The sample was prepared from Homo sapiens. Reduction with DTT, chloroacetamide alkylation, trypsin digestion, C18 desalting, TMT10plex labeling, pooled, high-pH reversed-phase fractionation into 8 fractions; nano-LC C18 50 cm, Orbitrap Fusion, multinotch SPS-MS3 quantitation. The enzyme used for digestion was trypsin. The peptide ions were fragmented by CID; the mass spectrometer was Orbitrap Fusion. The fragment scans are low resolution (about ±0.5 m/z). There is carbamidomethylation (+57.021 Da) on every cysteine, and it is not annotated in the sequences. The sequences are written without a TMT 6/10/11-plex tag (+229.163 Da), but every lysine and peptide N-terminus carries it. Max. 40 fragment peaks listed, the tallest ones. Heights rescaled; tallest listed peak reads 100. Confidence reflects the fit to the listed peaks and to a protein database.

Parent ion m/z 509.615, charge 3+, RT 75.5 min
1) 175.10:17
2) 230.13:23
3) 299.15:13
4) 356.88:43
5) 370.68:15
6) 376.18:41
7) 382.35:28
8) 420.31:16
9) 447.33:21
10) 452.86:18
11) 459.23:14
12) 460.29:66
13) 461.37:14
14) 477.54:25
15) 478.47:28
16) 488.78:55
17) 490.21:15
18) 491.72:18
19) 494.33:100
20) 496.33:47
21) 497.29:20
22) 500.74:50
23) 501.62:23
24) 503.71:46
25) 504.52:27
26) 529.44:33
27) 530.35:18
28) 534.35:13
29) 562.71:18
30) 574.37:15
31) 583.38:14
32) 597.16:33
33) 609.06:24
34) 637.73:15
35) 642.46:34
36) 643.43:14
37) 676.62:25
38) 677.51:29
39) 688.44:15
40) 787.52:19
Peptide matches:
1) SVIICQHGIDR 95%
Mods: only the fixed ones; Chemical formula: C62[13C]4H112N19[15N]O19S; Matched intensity: 27%; Bonds covered: 6 of 10; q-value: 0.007; From protein: Bridge-like lipid transfer protein family member 1 (BLTP1, Q2LD37); Neutral mass: 1525.823 Da; Residues the ladder does not order: S1-I3, C5-Q6, I9-D10
Peak labels: 175.10 [y1] | 460.29 [y4] | 597.16 [y5] | 299.15 [y5²⁺] | 529.44 [b3] | 642.46 [b4] | 534.35 [b7²⁺] | 562.71 [b8²⁺] | 503.71 [parent-H2O³⁺] | 461.37 [y4 13C] | 643.43 [b4 13C]